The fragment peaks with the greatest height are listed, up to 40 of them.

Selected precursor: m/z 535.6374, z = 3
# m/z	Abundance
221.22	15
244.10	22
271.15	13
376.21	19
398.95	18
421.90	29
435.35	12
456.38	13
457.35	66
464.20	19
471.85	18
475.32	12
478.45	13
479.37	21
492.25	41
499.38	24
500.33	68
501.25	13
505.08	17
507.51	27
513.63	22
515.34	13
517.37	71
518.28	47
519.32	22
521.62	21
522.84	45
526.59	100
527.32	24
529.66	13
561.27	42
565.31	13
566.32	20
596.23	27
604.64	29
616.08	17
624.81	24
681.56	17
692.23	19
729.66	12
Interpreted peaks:
m/z 517.37: a3
m/z 457.35: b7++
m/z 522.84: b8++
m/z 561.27: y5
m/z 421.90: b6++
m/z 596.23: b9++
m/z 527.32: b3-H2O
m/z 624.81: b10++
m/z 244.10: y2
m/z 692.23: y6
m/z 681.56: b11++
m/z 529.66: p-H2O+++
First choice: [TMT6plex]-DLSALLAMFGLPQ (0.90)
Mass error: +3.6 ppm; Backbone bonds with an ion: 6 of 12; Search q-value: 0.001; Source protein: Peroxisomal targeting signal 1 receptor (Pex5, O09012); Stretches of unproven order: D1-L6, P12-Q13

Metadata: Sample from Mus musculus. Cleavage enzyme: trypsin. Fragmentation: CID; instrument: LTQ Orbitrap Velos. The fragment scans are low resolution (about ±0.5 m/z).